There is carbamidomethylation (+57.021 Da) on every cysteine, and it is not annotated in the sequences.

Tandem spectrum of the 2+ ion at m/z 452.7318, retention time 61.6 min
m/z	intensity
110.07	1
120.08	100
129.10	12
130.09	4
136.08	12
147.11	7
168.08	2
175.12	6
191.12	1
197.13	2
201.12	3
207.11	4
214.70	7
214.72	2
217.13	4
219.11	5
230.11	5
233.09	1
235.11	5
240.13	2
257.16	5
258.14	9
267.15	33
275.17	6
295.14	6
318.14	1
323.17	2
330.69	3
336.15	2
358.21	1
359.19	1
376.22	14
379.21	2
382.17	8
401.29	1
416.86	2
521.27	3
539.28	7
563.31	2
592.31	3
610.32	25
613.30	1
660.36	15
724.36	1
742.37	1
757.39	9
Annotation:
120.08,imm(F)
129.10,y1-H2O
130.09,y1-NH3
136.08,imm(Y)
147.11,y1
191.12,int(FA-CO)
207.11,int(AY-CO)
219.11,int(FA)
230.11,int(TQ)
235.11,int(AY)
257.16,y2-H2O
258.14,y2-NH3
267.15,a2
275.17,y2
295.14,b2
318.14,int(AYT-H2O)
336.15,int(AYT)
358.21,y3-H2O
359.19,y3-NH3
376.22,y3
521.27,y4-H2O
539.28,y4
592.31,y5-H2O
610.32,y5
757.39,y6
Assignment: FFAYTQK (near certain, 99%)
PTMs: none
Theoretical neutral mass: 903.4491 Da
Precursor mass error: -0.0 ppm
Backbone bonds with an ion: 6 of 6
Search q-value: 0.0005
Protein: Proline--tRNA ligase (proS, B9LA07)
Location: 6-12

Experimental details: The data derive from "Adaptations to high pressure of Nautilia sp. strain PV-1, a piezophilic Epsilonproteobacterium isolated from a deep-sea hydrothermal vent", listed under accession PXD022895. The sample under study is from Nautilia sp. PV-1. Conditions of this sample: strain: PV-1; material: cells; genome: NZ_CP026530. Protease for the digest: trypsin. Instrument: Q Exactive HF.